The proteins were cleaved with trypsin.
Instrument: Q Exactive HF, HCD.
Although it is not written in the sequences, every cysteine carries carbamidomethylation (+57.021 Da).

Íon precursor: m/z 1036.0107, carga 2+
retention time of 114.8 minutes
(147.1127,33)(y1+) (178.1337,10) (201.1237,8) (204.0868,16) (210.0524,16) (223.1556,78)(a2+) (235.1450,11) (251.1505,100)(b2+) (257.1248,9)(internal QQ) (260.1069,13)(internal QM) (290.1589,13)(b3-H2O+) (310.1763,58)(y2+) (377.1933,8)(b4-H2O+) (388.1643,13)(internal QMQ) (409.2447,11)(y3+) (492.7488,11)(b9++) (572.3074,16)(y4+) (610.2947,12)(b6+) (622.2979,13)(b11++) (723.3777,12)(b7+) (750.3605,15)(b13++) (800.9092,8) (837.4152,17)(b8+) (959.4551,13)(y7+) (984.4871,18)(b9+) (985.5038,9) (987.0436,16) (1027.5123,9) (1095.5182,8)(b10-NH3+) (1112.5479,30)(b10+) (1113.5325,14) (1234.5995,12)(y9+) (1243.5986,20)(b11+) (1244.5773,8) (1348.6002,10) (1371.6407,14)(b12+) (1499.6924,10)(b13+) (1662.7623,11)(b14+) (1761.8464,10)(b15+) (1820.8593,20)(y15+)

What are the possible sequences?
* HLGSTNLNFQMQQYVYK, 0.99

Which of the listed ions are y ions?
y1, y2, y3, y4, y7, y9 and y15.

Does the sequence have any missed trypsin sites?
None were missed.

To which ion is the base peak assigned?
m/z 251.1505 is identified as b2+, representing the first 2 residues (HL), charge 1+.

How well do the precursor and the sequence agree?
The error is +3.6 ppm relative to the theoretical m/z of 1036.0069.